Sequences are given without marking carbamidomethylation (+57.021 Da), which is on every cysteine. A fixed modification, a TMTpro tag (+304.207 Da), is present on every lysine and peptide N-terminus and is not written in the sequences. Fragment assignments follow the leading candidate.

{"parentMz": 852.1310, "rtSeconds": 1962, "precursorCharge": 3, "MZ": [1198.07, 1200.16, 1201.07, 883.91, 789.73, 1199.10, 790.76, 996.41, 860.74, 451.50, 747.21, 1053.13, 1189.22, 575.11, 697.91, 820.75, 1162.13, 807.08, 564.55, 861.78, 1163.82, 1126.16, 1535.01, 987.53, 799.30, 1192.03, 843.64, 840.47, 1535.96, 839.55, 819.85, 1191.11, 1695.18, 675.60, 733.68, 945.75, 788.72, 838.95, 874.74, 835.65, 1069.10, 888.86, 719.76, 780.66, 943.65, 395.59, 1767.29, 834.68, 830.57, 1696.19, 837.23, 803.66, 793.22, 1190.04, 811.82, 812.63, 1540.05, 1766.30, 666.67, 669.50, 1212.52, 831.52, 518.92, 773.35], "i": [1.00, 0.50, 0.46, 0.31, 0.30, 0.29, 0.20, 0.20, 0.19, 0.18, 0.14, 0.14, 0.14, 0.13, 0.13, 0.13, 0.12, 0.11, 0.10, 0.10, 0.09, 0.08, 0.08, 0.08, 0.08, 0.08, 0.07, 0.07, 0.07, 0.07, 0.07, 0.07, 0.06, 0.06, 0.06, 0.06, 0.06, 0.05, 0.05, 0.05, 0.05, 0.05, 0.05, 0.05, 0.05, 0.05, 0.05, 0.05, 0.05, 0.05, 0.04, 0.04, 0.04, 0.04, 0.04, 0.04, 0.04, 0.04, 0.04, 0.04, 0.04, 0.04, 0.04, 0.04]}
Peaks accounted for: y4^2 (395.59) | y1 (451.50) | y2 (564.55) | b7^2 (575.11) | b3 (669.50) | y3-NH3 (675.60) | b11^2 (747.21) | y4 (789.73) | y5-NH3 (843.64) | y5 (860.74) | y5+i (861.78) | b14-H2O^2 (874.74) | b14^2 (883.91) | y15^2 (943.65) | b16^2 (996.41)
Assignment: NYSPRPESGTVSDAPQLK
Confidence: 99%
PTMs: only the fixed ones
Elemental formula: C99[13C]14H182N26[15N]4O36
Calculated monoisotopic mass: 2553.3684 Da
Mass error: +1.1 ppm
Bond coverage: 7 of 17
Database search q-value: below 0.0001
Source protein: Exonuclease 1 (EXO1, Q9UQ84)
Taxon: Homo sapiens
Precursor neutral mass: 2553.371 Da
Order taken from the database: N1-S3, P4-E7, S8-V11, S12-D13, P15-Q16

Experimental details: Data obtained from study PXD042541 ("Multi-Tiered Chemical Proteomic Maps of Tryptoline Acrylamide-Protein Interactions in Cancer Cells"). The sample originates from Homo sapiens. enzyme=trypsin. Which fragmentation method? CID. Fragment m/z values are accurate only to about 0.5.